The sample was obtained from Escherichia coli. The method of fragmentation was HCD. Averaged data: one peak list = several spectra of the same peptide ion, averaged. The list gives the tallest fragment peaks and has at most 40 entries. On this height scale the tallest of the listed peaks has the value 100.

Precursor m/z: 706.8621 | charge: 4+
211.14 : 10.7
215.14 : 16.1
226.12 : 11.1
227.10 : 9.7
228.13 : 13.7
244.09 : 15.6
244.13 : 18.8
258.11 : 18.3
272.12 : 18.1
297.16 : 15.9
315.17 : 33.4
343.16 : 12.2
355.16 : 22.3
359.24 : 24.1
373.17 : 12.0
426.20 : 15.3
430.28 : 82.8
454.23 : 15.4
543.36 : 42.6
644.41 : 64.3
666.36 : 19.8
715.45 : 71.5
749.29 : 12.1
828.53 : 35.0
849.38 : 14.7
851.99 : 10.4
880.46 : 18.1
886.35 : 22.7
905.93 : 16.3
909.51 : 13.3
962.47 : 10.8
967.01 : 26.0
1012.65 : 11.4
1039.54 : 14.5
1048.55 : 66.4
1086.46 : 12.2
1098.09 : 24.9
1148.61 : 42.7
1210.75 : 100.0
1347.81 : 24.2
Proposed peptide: GEAN[Deamidated]GVTVYDDFAHHPTAILATLAALR [0.99]
Modifications: deamidation on N4
Chemical formula: C126H194N34O40
Explained intensity: 72%
Protein match: UDP-N-acetylmuramate--L-alanyl-gamma-D-glutamyl-meso-2,6-diaminoheptandioate ligase (mpl, P37773)
Protein positions: 319-345
Protein's organism: Escherichia coli
Interpreted peaks:
- 215.14: int. TL
- 244.09: int. AN[Deamidated]G
- 258.11: b_3
- 272.12: int. N[Deamidated]GV
- 343.16: int. AN[Deamidated]GV
- 359.24: y_3
- 373.17: int. N[Deamidated]GVT
- 430.28: y_4
- 543.36: y_5
- 644.41: y_6
- 715.45: y_7
- 828.53: y_8
- 851.99: y_16^2
- 909.51: y_17^2
- 967.01: y_18^2
- 1012.65: y_10
- 1039.54: y_19-18^2
- 1048.55: y_19^2
- 1098.09: y_20^2
- 1148.61: y_21^2
- 1210.75: y_12
- 1347.81: y_13